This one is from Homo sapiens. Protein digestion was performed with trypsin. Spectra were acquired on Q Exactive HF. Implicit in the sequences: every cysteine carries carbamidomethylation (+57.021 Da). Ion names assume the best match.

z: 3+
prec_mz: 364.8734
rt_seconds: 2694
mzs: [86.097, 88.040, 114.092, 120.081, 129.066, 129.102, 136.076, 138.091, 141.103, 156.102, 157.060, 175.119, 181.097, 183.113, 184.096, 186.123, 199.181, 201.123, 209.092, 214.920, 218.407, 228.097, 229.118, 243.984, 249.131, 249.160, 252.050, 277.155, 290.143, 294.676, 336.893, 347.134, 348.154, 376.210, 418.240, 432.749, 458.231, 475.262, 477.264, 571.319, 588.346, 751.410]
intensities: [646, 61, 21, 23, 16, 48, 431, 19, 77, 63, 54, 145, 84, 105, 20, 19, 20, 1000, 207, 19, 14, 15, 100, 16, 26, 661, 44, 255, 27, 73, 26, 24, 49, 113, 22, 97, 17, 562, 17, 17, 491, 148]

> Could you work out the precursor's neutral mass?
Mass (neutral) 1091.598 Da, computed as (m/z − 1.00728) × 3.

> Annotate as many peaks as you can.
y1+ = 175.119 | y2+ = 290.143 | y3+ = 418.240 | y4+ = 475.262 | y5+ = 588.346 | y5++ = 294.676 | y6+ = 751.410 | y6++ = 376.210 | y7++ = 432.749 | b2+ = 229.118 | y4-NH3+ = 458.231 | y5-NH3+ = 571.319 | a1+ = 88.040 | a2+ = 201.123 | int GK = 186.123 | int LY-CO = 249.160 | int LY = 277.155 | L/I immonium = 86.097 | Y immonium = 136.076

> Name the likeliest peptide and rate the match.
{"DLLYIGKDR": "confident, 99%"}